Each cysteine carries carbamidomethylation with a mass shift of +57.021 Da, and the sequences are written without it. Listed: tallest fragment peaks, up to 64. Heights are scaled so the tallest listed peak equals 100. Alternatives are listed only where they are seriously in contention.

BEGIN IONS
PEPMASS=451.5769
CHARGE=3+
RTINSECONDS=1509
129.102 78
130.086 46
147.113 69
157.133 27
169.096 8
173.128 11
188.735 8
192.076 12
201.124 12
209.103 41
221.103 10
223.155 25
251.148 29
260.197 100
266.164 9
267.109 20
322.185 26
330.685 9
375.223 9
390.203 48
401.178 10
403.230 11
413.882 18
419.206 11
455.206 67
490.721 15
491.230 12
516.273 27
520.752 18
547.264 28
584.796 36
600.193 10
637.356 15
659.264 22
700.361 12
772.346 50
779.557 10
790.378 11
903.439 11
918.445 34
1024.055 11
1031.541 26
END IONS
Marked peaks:
147.11 → y1
260.20 → y2
375.22 → y3
266.16 → y4 2+
330.69 → y5 2+
918.45 → y7
1031.54 → y8
516.27 → y8 2+
584.80 → y9 2+
390.20 → y9 3+
413.88 → y10 3+
322.19 → b3
547.26 → b9 2+
129.10 → y1-H2O
130.09 → y1-NH3
157.13 → a2
209.10 → int. AH
223.16 → int. HL-CO
251.15 → int. HL
401.18 → int. ERD
Top hit: LAHLEEERDLK (confidence 0.99)
Mods: none | Elemental formula: C58H97N17O20 | Calculated monoisotopic mass: 1351.7096 Da | Error: -0.5 ppm | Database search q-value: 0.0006 | Precursor neutral mass: 1351.709 Da | Termini: one end was not made by the enzyme

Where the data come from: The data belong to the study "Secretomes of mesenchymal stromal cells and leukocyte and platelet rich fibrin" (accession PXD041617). Source organism: Homo sapiens. Recorded for this sample: material: L-PRF conditioned medium; extract: conditioned medium, 3 kDa ultrafiltration. Proteins were subjected to digestion with trypsin. Spectra from LTQ Orbitrap Elite, fragmentation method HCD.